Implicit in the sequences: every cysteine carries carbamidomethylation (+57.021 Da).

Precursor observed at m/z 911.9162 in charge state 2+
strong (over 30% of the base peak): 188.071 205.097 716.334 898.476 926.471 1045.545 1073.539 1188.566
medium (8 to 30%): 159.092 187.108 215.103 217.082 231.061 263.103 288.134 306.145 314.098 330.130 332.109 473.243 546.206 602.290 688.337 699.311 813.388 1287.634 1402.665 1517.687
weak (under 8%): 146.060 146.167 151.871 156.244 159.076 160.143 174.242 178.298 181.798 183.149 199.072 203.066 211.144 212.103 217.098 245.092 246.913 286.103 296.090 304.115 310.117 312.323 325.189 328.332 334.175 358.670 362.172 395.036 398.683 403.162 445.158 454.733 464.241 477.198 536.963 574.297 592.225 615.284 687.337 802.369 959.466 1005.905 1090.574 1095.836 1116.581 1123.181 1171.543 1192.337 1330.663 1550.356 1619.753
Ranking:
1. TGASRENPLFDVDDTW 99%
Modified residues: none
Elemental formula: C79H115N21O29
Observed mass: 1821.818 Da
Peak assignments:
b2	159.076
immonium W	159.092
PL-CO internal	183.149
DV-CO internal	187.108
DT-H2O internal	199.072
DD-CO internal	203.066
y1	205.097
PL internal	211.144
b3-H2O	212.103
DV internal	215.103
DT internal	217.082
DD internal	231.061
FD internal	263.103
y2-H2O	288.134
y2	306.145
DDT-H2O internal	314.098
NPL internal	325.189
DVD internal	330.130
DDT internal	332.109
FDV internal	362.172
b8-NH3++	398.683
y3-H2O	403.162
DVDD internal	445.158
b9-H2O++	454.733
b5	473.243
FDVD internal	477.198
a6	574.297
b6	602.290
PLFDVD internal	687.337
a7	688.337
b7-NH3	699.311
b7	716.334
b8	813.388
a9	898.476
b9	926.471
a10	1045.545
b10	1073.539
b11-NH3	1171.543
b11	1188.566
b12	1287.634
b13	1402.665
b14	1517.687

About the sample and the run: The sample was obtained from Caenorhabditis elegans. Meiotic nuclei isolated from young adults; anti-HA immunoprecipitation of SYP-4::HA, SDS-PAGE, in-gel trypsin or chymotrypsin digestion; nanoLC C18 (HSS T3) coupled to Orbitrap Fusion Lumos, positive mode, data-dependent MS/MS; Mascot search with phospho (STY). Sample details: strain: syp-4::ha(ie29); gfp::cosa-1(meIs8); genotype: HA-tagged SYP-4, GFP-tagged COSA-1; material: meiotic nuclei from germline; time: young adult (48 hours after L1); medium: peptone-enriched nematode growth medium with E. coli OP50; treatment: bait: anti-HA antibody (SYP-4::HA); extract: anti-HA immunoprecipitation, in-gel digestion. Protease: chymotrypsin.